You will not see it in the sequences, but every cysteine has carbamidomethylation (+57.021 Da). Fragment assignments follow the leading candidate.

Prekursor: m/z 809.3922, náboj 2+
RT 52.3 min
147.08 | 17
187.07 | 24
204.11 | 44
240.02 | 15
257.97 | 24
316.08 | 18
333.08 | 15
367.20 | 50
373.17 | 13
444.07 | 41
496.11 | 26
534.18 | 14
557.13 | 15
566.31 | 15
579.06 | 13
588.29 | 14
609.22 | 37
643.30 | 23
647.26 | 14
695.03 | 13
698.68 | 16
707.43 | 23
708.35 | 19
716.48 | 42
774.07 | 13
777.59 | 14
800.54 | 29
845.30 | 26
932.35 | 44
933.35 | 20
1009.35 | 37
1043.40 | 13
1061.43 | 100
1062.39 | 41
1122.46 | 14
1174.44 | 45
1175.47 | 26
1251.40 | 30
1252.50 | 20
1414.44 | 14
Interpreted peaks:
  147.08 y1
  204.11 y2
  367.20 y3
  496.11 y4
  609.22 y5
  845.30 y7
  932.35 y8
  1061.43 y9
  1174.44 y10
  716.48 y12(2+)
  774.07 y13(2+)
  187.07 b2
  316.08 b3
  444.07 b4
  557.13 b5
  1009.35 b9
  1122.46 b10
  1251.40 b11
  1414.44 b12
  1043.40 y9-H2O
  707.43 y12-H2O(2+)
  800.54 precursor-H2O(2+)
  933.35 y8 isotope
  1062.39 y9 isotope
  1175.47 y10 isotope
  1252.50 b11 isotope
Peptide call: ADEQIESHVLEYGK
Est. probability: 99%
Matched intensity: 78% | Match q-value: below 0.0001 | Precursor neutral mass: 1616.770 Da | Stretches of unproven order: H8-V9

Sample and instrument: Species sampled: Filifactor alocis. Sample conditions: material: cells; medium: fastidious anaerobe agar; time: 3 days; extract: tryptic digest (PreOmics iST). Digest: trypsin. Spectra were recorded on Orbitrap Fusion using HCD fragmentation. Fragment masses are of low resolution, good to about 0.5 m/z.